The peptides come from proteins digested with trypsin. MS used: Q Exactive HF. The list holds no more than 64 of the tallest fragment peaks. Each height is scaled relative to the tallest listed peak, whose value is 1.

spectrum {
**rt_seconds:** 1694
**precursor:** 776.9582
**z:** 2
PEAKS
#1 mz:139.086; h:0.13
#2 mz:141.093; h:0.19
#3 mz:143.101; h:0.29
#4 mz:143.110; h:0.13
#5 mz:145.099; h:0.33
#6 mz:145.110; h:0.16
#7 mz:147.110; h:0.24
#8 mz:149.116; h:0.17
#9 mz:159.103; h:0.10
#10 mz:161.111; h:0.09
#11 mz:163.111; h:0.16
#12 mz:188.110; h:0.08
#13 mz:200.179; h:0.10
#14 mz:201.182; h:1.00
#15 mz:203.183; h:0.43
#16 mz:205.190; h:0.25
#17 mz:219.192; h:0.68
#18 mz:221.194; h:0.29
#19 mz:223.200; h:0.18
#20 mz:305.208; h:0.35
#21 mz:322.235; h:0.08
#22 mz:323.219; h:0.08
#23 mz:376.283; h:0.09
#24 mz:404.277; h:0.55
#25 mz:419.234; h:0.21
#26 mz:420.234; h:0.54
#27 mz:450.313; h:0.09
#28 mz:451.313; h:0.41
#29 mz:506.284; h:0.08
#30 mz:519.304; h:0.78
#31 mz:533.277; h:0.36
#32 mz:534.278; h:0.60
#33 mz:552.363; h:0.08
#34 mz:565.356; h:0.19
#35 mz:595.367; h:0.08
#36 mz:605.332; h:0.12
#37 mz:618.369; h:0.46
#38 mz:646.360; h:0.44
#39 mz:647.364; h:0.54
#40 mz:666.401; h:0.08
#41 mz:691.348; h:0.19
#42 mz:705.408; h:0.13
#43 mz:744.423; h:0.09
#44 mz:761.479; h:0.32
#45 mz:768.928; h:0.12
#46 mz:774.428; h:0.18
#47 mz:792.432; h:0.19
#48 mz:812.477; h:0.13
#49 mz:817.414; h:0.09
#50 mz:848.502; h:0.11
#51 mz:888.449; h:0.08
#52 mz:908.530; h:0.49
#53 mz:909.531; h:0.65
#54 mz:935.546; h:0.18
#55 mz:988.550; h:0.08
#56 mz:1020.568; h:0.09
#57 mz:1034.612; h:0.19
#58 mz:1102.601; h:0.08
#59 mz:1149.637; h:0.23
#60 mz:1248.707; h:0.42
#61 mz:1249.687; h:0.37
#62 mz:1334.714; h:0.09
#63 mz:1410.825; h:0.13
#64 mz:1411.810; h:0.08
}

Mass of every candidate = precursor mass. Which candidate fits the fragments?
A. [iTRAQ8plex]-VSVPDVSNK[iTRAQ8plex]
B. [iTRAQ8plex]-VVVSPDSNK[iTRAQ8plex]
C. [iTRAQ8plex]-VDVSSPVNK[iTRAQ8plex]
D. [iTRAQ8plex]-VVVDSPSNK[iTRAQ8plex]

C ([iTRAQ8plex]-VDVSSPVNK[iTRAQ8plex]). b and y ion matches: 6 for A, 6 for B, 14 for C and 6 for D.

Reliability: firm, 99%
Assigned peaks: y(1) 451.313; y(2) 565.356; y(4) 761.479; y(5) 848.502; y(6) 935.546; y(7) 1034.612; y(8) 1149.637; b(1) 404.277; b(2) 519.304; b(3) 618.369; b(4) 705.408; b(5) 792.432; b(7) 988.550; b(8) 1102.601; b(5)-H2O 774.428; a(1) 376.283; tag ion 305.208